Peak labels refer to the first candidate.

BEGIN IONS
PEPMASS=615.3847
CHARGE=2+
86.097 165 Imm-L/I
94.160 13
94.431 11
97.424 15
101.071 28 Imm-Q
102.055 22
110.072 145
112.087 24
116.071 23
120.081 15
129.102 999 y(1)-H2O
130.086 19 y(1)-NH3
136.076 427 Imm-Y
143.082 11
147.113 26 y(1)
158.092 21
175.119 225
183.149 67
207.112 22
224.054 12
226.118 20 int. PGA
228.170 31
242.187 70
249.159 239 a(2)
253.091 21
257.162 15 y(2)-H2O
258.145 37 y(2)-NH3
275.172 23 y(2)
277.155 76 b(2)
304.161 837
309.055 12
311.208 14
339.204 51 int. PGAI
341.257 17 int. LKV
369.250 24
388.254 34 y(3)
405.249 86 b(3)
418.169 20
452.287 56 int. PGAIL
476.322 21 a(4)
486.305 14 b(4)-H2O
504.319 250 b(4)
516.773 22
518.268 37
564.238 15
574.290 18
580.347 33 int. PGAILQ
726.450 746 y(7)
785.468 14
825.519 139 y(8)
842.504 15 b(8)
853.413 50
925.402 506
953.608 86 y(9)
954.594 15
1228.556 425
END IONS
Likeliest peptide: YLKVPGAILQK, 99%
Mods: none; Elemental formula: C59H100N14O14; Calculated monoisotopic mass: 1228.7543 Da; Intensity explained: 57%; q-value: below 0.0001; From protein: NH(3)-dependent NAD(+) synthetase (nadE, A0A060HL98); Precursor neutral mass: 1228.755 Da; Order taken from the database: Y1-L2, P5-I8

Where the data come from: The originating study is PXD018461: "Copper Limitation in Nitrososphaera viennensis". Derived from Nitrososphaera viennensis EN76. The sample: strain: EN76; material: cells; treatment: copper limitation (TETA chelator); time: 13 days; extract: TRIzol protein extract. Proteins were digested with trypsin. The instrument used was Q Exactive Plus. Fragments with a clear isotope pattern were recalculated as singly charged ions.